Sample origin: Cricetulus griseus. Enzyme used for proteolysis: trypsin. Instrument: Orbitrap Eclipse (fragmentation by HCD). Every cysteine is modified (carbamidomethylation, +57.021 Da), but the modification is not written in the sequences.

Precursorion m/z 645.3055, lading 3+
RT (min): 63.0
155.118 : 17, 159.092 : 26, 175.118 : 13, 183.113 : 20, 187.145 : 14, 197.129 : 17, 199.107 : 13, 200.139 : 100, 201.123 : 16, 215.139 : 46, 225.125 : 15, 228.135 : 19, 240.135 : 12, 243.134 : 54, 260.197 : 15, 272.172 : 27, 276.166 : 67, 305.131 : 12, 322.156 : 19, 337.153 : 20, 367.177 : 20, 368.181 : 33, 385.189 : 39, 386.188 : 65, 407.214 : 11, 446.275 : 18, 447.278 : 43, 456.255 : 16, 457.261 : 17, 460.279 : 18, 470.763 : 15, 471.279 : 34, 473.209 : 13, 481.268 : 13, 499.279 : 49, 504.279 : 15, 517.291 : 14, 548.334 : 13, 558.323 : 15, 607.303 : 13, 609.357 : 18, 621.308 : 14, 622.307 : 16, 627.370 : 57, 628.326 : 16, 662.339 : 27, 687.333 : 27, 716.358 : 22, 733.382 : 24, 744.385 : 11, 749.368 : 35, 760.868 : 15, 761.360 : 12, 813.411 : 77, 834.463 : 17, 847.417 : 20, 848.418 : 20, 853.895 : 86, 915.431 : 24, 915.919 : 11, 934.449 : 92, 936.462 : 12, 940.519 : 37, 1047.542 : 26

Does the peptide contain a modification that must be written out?
The answer is no.

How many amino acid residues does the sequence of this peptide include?
The peptide is 17 residues long.

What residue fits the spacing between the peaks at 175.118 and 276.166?
The interval measures 101.048 and matches threonine (T), residue mass 101.048.

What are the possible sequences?
- NLGEFCGSQKPPDLDTR, confident

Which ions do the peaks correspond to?
175.118 = y1, 276.166 = y2, 504.279 = y4, 716.358 = y6, 813.411 = y7, 407.214 = y7 2+, 607.303 = y11 2+, 687.333 = y12 2+, 760.868 = y13 2+, 853.895 = y15 2+, 228.135 = b2, 200.139 = a2
Likely also present: ELISNASDALEK/2 at m/z 645.33, with 243.134 = b2, 460.279 = y4, 662.339 = y6, 847.417 = y8, 934.449 = y9